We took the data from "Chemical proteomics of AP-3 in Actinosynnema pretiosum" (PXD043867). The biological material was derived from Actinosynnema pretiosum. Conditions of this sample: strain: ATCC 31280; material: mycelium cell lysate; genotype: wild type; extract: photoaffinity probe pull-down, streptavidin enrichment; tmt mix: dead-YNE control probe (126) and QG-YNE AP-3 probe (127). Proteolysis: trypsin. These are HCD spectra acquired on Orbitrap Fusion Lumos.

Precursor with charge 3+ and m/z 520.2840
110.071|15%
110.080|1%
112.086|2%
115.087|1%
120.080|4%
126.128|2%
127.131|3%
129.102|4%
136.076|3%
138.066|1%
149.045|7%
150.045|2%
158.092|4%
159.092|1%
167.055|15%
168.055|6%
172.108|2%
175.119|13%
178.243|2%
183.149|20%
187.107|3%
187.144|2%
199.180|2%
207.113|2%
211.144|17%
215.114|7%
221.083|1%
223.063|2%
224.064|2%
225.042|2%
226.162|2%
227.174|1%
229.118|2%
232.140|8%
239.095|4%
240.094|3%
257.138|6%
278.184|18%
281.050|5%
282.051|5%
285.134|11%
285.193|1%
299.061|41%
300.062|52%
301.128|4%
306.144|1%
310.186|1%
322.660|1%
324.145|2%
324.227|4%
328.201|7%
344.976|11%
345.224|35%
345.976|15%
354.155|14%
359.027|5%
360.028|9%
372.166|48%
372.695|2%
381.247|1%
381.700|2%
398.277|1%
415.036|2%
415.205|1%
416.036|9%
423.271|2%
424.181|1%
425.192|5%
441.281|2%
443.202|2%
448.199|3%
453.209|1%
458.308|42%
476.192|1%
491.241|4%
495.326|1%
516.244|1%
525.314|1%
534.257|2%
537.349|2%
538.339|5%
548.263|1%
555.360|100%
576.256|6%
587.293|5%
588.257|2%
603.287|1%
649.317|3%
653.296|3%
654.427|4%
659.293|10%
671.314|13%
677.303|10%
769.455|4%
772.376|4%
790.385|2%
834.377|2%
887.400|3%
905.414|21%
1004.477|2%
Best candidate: AYHFGTLDVPLLGR
Reliability: 99%
Modified residues: none; Elemental formula: C73H111N19O19; Monoisotopic mass: 1557.8304 Da; Mass error: -0.1 ppm; Intensity explained: 62%; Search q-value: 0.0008; Protein's organism: Actinosynnema pretiosum; Measured neutral mass: 1557.830 Da; Order not shown by the fragments: A1-H3, F4-G5
Fragment annotation:
* 110.07 = Imm-H
* 112.09 = Imm-R-NH3
* 120.08 = Imm-F
* 136.08 = Imm-Y
* 158.09 = y(1)-NH3+
* 175.12 = y(1)+
* 183.15 = internal PL-CO
* 199.18 = internal LL-CO
* 207.11 = a(2)+
* 211.14 = internal PL
* 215.11 = y(2)-NH3+
* 227.17 = internal LL
* 229.12 = internal LD
* 232.14 = y(2)+
* 257.14 = internal HF-CO
* 278.18 = y(5)++
* 285.13 = internal HF
* 301.13 = internal YH
* 306.14 = internal FGT
* 324.23 = internal PLL
* 328.20 = y(3)-NH3+
* 345.22 = y(3)+
* 354.16 = b(3)-H2O+
* 372.17 = b(3)+
* 381.25 = internal PLLG
* 441.28 = y(4)-NH3+
* 443.20 = internal HFGT
* 448.20 = internal YHF
* 453.21 = b(8)++
* 458.31 = y(4)+
* 538.34 = y(5)-NH3+
* 548.26 = a(5)+
* 555.36 = y(5)+
* 576.26 = b(5)+
* 654.43 = y(6)+
* 659.29 = b(6)-H2O+
* 677.30 = b(6)+
* 769.46 = y(7)+
* 772.38 = b(7)-H2O+
* 790.39 = b(7)+
* 887.40 = b(8)-H2O+
* 905.41 = b(8)+
* 1004.48 = b(9)+